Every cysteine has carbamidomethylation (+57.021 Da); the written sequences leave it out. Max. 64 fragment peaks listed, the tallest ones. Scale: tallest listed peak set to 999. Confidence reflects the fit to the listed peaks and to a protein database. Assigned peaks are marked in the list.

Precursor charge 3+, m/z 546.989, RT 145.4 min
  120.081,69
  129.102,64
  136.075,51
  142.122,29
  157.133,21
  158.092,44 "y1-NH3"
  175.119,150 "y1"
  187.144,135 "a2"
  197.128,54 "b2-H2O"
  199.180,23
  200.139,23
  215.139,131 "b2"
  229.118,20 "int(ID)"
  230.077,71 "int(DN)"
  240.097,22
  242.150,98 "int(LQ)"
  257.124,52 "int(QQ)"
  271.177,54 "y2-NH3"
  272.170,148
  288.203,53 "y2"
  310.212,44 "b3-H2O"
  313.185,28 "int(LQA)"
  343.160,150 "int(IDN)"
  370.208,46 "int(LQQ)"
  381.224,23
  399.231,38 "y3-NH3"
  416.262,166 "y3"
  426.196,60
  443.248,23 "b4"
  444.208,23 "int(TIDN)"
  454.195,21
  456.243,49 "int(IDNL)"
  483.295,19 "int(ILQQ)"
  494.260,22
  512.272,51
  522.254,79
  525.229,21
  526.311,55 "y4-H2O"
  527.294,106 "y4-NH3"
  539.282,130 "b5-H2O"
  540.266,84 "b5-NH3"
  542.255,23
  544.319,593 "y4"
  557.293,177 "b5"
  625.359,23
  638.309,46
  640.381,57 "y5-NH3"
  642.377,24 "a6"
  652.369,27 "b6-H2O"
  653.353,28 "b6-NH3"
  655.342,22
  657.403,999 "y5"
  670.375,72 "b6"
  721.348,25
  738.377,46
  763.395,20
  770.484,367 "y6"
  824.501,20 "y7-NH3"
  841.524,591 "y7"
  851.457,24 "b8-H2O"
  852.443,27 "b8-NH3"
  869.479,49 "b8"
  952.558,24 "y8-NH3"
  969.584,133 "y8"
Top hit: LTIDNLQAILQQIR
Confidence in the match: high
PTMs: none
Chemical formula: C72H127N21O22
Calculated mass: 1637.9465 Da
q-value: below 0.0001
Protein match: Peroxisomal biogenesis factor 3 (MEDL_11337, A0A8S3QI41)
Taxon: Mytilus edulis
Order taken from the database: L1-T2, I3-D4

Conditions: The sample under study is from Mytilus edulis. The study tests how isolated mitochondria of the blue mussel respond to acute hypoxia-reoxygenation stress (10 min anoxia then 15 min reoxygenation) compared with normoxic controls. Enriched mitochondrial phosphoproteins were analysed by label-free LC-MS/MS in five biological replicates per condition. Sample details: material: digestive gland mitochondria; extract: phosphoprotein enrichment; treatment: hypoxia-reoxygenation (10 min anoxia, 15 min reoxygenation). The proteins had been digested by trypsin. Acquisition instrument: Q Exactive.